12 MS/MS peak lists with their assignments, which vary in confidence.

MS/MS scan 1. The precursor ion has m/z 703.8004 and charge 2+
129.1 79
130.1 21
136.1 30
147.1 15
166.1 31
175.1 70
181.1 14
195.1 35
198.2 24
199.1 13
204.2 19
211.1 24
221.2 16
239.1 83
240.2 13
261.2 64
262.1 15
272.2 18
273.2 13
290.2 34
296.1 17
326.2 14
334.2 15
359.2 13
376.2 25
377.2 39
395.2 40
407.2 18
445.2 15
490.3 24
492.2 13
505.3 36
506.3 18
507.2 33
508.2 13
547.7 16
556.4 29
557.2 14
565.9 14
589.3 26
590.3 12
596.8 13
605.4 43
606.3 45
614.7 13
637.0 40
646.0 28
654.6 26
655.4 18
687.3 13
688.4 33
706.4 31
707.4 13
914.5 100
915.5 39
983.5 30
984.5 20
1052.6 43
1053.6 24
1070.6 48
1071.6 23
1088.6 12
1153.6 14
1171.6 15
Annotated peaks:
175.1,y1
211.1,a2
221.2,b2-H2O
239.1,b2
272.2,y2-H2O
290.2,y2
326.2,b3
395.2,b4-H3PO4
490.3,y4
492.2,b5-H3PO4
589.3,y5
688.4,y6
914.5,y8
915.5,y8+i
983.5,y9-H3PO4
984.5,y9-H3PO4+i
1070.6,y10-H3PO4
1071.6,y10-H3PO4+i
1171.6,y11-H3PO4
Best candidate: HTSS(ph)PEVVAEDR
P(correct): 0.95
Precursor error: -0.9 ppm | Bonds covered: 8 of 11 | Protein: Rho family-interacting cell polarization regulator 1 (Ripor1, Q68FE6)

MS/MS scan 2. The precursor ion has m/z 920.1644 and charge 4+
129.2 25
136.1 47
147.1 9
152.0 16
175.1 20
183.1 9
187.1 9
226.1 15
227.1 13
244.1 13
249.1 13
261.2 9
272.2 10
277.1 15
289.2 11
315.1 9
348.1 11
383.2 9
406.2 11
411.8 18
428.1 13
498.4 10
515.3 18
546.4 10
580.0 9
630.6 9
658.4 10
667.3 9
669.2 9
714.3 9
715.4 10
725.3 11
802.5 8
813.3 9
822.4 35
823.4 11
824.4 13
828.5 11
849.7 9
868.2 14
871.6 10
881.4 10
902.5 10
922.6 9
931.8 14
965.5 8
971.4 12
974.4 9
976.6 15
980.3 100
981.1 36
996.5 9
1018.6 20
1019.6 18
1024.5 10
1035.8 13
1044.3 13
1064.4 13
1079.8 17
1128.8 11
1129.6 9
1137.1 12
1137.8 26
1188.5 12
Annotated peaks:
175.1,y1
272.2,y2-NH3
289.2,y2
383.2,b7-H3PO4^2
411.8,y7^2
515.3,y4
725.3,y6
822.4,y7
823.4,y7+i
931.8,y16^2
965.5,b9-H3PO4
974.4,b8-H2O
980.3,y17^2
1044.3,y18^2
1064.4,y9
1079.8,y19^2
1137.1,y20^2
Best candidate: KS(ph)PSSES(ph)EAENVDAQPQSTVRPEEIPPIPENR
P(correct): 0.30
Not ruled out: KS(ph)PSS(ph)ESEAENVDAQPQSTVRPEEIPPIPENR (0.25); KS(ph)PS(ph)SESEAENVDAQPQSTVRPEEIPPIPENR (0.20); KSPS(ph)SES(ph)EAENVDAQPQSTVRPEEIPPIPENR (0.05)
Too few site-determining ions to place the modification firmly.
Protein: Peptidyl-prolyl cis-trans isomerase G (Ppig, A2AR02)

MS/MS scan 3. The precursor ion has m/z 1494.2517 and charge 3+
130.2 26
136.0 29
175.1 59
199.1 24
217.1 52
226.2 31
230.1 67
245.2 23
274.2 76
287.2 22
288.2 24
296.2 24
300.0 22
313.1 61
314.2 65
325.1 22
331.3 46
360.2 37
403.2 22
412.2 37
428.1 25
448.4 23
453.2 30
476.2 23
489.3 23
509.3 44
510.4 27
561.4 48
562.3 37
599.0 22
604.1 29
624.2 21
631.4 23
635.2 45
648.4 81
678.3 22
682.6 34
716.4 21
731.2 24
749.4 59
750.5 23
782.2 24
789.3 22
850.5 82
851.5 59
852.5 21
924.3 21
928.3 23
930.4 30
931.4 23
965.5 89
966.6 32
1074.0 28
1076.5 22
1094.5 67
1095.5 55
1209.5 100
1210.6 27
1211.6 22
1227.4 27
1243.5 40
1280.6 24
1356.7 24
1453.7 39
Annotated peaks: no assignments
Best candidate: unidentified

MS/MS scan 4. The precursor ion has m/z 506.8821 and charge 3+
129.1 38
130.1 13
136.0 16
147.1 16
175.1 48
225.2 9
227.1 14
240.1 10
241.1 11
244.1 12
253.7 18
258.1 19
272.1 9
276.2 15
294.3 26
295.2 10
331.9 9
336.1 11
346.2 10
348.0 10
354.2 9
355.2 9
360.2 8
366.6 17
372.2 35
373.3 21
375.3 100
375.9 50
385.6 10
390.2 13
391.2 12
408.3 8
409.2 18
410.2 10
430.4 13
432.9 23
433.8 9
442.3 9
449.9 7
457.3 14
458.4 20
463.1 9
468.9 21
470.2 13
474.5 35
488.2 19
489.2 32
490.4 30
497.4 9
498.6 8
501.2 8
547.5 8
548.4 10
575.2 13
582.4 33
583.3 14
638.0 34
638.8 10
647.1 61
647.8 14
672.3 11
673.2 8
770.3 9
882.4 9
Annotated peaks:
175.1,y1
240.1,b2-H2O
241.1,b2-NH3
258.1,b2
375.3,y6^2
385.6,b6^2
409.2,y3
432.9,y7^2
442.3,b4-H3PO4
458.4,b8-H3PO4^2 or y11-H2O^3
474.5,precursor-H3PO4^3
488.2,y4-H2O
490.4,y8^2
582.4,y10-H3PO4^2
647.1,y11-H3PO4^2
770.3,b6
Best candidate: KES(ph)DDDSRPPHR
P(correct): 0.99
Precursor error: -1.0 ppm | Bonds covered: 6 of 11 | Protein: Microtubule cross-linking factor 3 (Mtcl3, Q6NZL0)

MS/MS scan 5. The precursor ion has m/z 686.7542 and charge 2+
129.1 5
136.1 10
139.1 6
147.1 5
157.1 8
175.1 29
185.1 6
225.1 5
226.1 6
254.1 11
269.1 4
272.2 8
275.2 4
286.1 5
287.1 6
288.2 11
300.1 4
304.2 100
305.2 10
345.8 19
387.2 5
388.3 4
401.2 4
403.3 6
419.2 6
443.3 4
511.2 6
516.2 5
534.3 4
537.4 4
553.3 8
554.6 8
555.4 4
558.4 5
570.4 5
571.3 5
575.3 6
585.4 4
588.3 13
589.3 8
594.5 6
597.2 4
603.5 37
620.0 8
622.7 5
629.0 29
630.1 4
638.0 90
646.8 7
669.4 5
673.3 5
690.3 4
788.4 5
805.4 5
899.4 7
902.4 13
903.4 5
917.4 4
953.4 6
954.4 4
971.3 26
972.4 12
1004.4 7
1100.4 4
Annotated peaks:
157.1,y1-H2O
175.1,y1
254.1,b3-H3PO4
286.1,y2-H2O
287.1,y2-NH3
304.2,y2
345.8,y5^2
401.2,y3-H2O
419.2,y3
554.6,y9^2
558.4,y4-NH3
575.3,y4
585.4,b6-H3PO4
603.5,y10^2
638.0,precursor-H3PO4^2
673.3,y5-NH3
690.3,y5
788.4,y6-NH3
805.4,y6
917.4,y7-NH3
971.3,b9-H3PO4
972.4,b9-H3PO4+i
1004.4,y8-NH3
1100.4,b10-H3PO4
Best candidate: S(ph)PSSEDDRDER
P(correct): 0.75
Not ruled out: SPS(ph)SEDDRDER (0.20)
Too few site-determining ions to place the modification firmly.
Protein: Katanin p80 WD40 repeat-containing subunit B1 (Katnb1, Q8BG40)

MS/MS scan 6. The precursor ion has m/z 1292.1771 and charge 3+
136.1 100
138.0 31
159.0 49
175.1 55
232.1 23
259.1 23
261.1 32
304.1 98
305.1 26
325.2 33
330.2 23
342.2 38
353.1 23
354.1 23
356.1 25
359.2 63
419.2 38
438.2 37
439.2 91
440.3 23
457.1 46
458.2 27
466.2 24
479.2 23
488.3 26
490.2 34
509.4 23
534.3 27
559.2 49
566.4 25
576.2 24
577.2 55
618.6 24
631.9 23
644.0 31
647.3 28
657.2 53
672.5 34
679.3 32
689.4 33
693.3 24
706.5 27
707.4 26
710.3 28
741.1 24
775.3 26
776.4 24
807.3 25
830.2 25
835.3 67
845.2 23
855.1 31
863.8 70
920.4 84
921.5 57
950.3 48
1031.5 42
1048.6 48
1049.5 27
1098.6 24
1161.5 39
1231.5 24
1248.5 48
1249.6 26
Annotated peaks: no assignments
Best candidate: no reliable match

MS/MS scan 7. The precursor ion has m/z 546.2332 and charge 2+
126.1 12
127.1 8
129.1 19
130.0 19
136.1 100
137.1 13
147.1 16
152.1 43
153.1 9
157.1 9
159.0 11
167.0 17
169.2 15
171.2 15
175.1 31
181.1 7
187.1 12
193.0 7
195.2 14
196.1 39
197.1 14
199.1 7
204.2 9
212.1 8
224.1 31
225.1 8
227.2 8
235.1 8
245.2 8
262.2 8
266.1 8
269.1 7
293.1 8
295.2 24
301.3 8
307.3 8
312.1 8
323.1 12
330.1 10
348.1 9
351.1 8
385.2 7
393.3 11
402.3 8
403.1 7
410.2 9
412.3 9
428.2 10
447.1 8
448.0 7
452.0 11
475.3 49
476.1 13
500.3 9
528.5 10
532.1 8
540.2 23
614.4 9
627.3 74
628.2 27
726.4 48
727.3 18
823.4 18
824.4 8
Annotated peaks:
157.1,y1-H2O
171.2,b2-H3PO4
175.1,y1
245.2,y2-NH3
262.2,y2
269.1,b2
348.1,b3-H2O
393.3,y3
412.3,y7^2
540.2,y4
627.3,y5
628.2,y5+i
726.4,y6
727.3,y6+i
823.4,y7
824.4,y7+i
Best candidate: TS(ph)PVSFMSR
P(correct): 0.70
Not ruled out: T(ph)SPVSFMSR (0.30)
Too few site-determining ions to place the modification firmly.
Protein: Spectrin beta chain, erythrocytic (Sptb, P15508)

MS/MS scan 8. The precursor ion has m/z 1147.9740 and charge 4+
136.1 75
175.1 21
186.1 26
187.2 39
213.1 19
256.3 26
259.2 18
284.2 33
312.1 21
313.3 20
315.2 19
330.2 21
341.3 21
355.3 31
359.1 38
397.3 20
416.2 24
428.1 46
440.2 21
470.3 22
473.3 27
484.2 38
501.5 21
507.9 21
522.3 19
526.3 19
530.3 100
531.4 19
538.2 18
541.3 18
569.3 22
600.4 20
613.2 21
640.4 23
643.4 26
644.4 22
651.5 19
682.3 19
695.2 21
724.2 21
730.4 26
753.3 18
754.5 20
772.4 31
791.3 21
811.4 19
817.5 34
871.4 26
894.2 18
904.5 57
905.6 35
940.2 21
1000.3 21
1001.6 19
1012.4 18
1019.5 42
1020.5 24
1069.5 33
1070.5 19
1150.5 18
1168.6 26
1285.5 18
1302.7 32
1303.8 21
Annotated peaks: no assignments
Best candidate: no confident match

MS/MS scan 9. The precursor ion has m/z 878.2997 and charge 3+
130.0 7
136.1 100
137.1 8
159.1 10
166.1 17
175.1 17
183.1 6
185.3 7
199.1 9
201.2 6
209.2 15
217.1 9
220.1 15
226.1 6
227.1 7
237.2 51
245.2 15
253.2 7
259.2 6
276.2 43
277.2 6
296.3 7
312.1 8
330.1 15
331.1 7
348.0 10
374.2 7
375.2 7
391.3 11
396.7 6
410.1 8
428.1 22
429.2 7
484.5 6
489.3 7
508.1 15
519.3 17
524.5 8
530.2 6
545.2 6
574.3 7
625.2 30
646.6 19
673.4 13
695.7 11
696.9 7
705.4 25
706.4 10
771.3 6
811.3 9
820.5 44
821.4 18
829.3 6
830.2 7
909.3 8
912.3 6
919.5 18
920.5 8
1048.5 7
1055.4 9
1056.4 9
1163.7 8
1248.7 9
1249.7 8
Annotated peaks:
159.1,W immonium
175.1,y1
209.2,a2
237.2,b2
259.2,y2-NH3
276.2,y2
374.2,y3-NH3
391.3,y3
519.3,y4
705.4,y5
706.4,y5+i
820.5,y6
821.4,y6+i
919.5,y7
920.5,y7+i
1048.5,y8
1163.7,y9
Best candidate: VHPFEDS(ph)DS(ph)S(ph)EDEVDWQDTR
P(correct): 0.99
Precursor error: +2.1 ppm | Bonds covered: 10 of 19 | Protein: Serine/threonine-protein kinase RIO3 (Riok3, Q9DBU3)

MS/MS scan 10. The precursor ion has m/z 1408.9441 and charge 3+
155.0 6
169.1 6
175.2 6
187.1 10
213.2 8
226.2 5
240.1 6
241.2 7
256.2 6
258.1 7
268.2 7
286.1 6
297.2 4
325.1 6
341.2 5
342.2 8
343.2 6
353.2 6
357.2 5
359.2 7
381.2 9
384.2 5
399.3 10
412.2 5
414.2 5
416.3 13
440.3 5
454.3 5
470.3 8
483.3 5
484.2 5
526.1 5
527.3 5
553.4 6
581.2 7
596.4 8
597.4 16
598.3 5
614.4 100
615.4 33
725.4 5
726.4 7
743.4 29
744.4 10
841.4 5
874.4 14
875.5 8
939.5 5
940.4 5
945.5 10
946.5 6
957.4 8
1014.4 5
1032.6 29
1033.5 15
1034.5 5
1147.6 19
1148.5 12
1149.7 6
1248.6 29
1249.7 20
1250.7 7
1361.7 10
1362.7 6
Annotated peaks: no assignments
Best candidate: none found

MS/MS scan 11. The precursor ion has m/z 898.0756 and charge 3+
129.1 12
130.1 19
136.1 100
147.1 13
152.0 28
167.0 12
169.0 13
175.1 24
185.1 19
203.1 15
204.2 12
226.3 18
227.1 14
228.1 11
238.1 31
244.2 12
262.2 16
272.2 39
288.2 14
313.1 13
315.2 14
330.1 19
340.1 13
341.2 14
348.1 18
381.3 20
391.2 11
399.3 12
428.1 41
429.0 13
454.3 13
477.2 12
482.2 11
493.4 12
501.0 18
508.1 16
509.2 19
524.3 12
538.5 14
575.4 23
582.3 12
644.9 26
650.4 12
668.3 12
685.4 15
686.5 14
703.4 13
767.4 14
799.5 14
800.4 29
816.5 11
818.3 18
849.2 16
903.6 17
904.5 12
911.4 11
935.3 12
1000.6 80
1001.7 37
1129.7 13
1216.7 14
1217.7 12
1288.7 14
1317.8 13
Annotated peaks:
175.1,y1 or a2
185.1,b2-H2O
203.1,b2
244.2,y2-H2O
262.2,y2
272.2,b3-H3PO4
288.2,y5^2
391.2,y3
501.0,y9^2
575.4,y5
650.4,y12-H2O^2
685.4,y6-H2O or y19^3
703.4,y6
799.5,y7-NH3
816.5,y7
903.6,y8
904.5,y8+i
1000.6,y9
1001.7,y9+i
1129.7,y10
1216.7,y11
1217.7,y11+i
1317.8,y12
Best candidate: TTS(ph)PATDAGHVQETSEPSLQALESR
P(correct): 0.60
Not ruled out: TTSPAT(ph)DAGHVQETSEPSLQALESR (0.25); TTSPATDAGHVQET(ph)SEPSLQALESR (0.05)
Too few site-determining ions to place the modification firmly.
Protein: Aminoacyl tRNA synthase complex-interacting multifunctional protein 2 (Aimp2, Q8R010)

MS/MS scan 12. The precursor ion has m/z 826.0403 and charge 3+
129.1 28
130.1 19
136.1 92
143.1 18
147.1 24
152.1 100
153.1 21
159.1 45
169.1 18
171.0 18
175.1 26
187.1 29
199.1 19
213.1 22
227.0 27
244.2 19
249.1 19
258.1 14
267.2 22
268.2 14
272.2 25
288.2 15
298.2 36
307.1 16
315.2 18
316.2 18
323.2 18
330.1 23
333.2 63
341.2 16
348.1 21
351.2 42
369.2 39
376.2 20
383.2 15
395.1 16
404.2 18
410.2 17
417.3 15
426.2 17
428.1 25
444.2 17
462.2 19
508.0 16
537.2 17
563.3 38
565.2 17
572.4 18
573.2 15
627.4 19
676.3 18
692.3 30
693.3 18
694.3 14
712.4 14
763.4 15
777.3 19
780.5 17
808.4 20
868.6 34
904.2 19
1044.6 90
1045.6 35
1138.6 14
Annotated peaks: no assignments
Best candidate: not identified

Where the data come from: This sample is of Mus musculus origin. Note that the instrument was Orbitrap Fusion Lumos. The fragment scans are low resolution (about ±0.5 m/z).